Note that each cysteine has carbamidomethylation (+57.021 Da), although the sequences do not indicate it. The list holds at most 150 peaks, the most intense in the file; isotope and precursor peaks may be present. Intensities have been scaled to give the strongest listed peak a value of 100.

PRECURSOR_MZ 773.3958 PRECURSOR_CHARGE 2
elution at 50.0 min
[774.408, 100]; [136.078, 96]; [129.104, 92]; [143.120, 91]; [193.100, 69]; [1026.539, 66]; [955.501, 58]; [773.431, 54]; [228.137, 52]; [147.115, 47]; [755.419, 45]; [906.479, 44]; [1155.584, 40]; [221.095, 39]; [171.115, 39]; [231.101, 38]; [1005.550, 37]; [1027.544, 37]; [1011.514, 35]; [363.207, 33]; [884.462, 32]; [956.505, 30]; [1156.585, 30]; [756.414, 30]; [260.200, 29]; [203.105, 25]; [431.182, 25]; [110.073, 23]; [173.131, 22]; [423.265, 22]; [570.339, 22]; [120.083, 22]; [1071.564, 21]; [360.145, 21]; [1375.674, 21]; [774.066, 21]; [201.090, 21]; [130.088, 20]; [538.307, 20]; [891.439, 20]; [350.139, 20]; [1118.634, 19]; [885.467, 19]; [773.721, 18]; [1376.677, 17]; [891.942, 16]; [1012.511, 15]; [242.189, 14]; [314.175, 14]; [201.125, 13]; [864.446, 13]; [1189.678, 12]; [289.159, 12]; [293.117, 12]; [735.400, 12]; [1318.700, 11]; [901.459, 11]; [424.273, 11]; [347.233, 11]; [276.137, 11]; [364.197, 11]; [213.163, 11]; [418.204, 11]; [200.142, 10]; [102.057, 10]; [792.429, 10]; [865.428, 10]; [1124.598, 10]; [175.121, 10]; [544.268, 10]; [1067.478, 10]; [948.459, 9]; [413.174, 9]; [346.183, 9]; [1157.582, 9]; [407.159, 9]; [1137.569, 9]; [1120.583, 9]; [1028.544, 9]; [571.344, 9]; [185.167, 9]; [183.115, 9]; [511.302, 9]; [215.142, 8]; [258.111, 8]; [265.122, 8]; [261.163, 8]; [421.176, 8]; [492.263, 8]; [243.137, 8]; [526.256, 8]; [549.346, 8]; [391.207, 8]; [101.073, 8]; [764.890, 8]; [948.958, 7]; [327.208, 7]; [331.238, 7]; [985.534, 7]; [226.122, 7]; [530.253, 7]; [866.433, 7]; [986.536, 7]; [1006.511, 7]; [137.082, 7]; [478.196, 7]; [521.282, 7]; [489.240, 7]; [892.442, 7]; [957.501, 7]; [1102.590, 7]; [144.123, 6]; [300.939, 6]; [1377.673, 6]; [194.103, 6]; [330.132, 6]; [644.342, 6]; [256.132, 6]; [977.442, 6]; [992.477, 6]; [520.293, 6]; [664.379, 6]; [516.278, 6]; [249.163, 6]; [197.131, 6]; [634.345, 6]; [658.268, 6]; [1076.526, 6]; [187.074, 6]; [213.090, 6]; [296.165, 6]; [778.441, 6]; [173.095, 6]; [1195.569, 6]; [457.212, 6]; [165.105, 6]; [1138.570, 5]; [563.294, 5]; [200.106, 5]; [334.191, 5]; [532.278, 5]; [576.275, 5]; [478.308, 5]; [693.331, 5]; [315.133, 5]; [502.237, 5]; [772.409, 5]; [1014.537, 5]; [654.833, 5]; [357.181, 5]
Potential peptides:
  GIGYEAAEGQFYLK (99%)
Error: +16.8 ppm | Cleavages seen: 11 of 13 | Protein: DNA mismatch repair protein MutL (mutL, A0AAW9K099) | Position in protein: 422-435 | Species: Carnobacterium maltaromaticum | Neutral mass: 1544.777 Da
Marked peaks:
imm. Q: 101.073
imm. E: 102.057
imm. F: 120.083
y1-H2O: 129.104
y1-NH3: 130.088
imm. Y: 136.078
imm. Y iso1: 137.082
a2: 143.120
a2 iso1: 144.123
y1: 147.115
b2: 171.115
a3: 200.142
b3: 228.137
y2-H2O: 242.189
int(AEG): 258.111
y2: 260.200
int(EGQ): 315.133
int(GYE): 350.139
a4: 363.207
b4: 391.207
int(GYEA): 421.176
y3: 423.265
b5-H2O: 502.237
y4: 570.339
y4 iso1: 571.344
y6: 755.419
y7: 884.462
y7 iso1: 885.467
y8: 955.501
y8 iso1: 956.505
y8 iso2: 957.501
y9: 1026.539
y9 iso1: 1027.544
y9 iso2: 1028.544
y10-H2O: 1137.569
y10-H2O iso1: 1138.570
y10: 1155.584
y10 iso1: 1156.585
y10 iso2: 1157.582
y12: 1375.674
y12 iso1: 1376.677
y12 iso2: 1377.673

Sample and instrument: Experimental condition: material: bacterial cells; medium: meat simulation medium; time: exponential growth phase. Cleavage enzyme: trypsin. Note that the data were acquired on Q Exactive HF-X with HCD fragmentation.